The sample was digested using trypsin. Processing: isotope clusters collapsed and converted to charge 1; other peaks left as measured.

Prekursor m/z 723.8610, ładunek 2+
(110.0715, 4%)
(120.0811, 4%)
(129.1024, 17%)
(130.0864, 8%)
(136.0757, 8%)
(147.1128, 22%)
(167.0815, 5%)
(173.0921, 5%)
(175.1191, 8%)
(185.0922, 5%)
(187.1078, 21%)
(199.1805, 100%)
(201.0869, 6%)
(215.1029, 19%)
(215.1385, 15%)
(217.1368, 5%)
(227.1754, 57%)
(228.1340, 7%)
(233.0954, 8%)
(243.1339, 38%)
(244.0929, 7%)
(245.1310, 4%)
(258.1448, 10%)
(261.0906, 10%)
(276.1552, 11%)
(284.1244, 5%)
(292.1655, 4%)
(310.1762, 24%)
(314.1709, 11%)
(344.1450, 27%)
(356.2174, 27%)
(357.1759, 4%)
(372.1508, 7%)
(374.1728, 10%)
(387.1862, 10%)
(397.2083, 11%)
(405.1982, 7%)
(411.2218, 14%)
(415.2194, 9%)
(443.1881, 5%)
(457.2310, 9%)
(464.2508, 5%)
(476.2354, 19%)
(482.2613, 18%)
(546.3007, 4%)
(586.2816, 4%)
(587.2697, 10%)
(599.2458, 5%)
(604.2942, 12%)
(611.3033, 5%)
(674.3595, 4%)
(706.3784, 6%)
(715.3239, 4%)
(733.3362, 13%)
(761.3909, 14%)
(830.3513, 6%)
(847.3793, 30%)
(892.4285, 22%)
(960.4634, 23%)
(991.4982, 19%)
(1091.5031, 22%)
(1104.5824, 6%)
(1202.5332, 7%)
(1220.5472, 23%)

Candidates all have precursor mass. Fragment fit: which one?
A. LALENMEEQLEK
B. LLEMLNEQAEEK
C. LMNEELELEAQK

B, LLEMLNEQAEEK. Matching the b and y ions to the spectrum gives 2 for A, 12 for B and 2 for C.

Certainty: 99%
Assignments: 129.1024 [y1-H2O] | 130.0864 [y1-NH3] | 147.1128 [y1] | 173.0921 [internal AE-CO] | 199.1805 [a2] | 201.0869 [internal AE] | 215.1385 [internal LE-CO] | 217.1368 [internal ML-CO] | 227.1754 [b2] | 228.1340 [internal LN] | 233.0954 [internal EM-CO] | 243.1339 [internal LE] | 244.0929 [internal NE] | 245.1310 [internal ML] | 258.1448 [y2-H2O] | 261.0906 [internal EM] | 276.1552 [y2] | 356.2174 [b3] | 357.1759 [internal LNE] | 372.1508 [internal NEQ] | 374.1728 [internal LEM] | 387.1862 [y3-H2O] | 405.1982 [y3] | 443.1881 [internal NEQA] | 476.2354 [y4] | 586.2816 [y5-H2O] | 587.2697 [y5-NH3] | 604.2942 [y5] | 715.3239 [y6-H2O] | 733.3362 [y6] | 830.3513 [y7-NH3] | 847.3793 [y7] | 960.4634 [y8] | 1091.5031 [y9] | 1202.5332 [y10-H2O] | 1220.5472 [y10]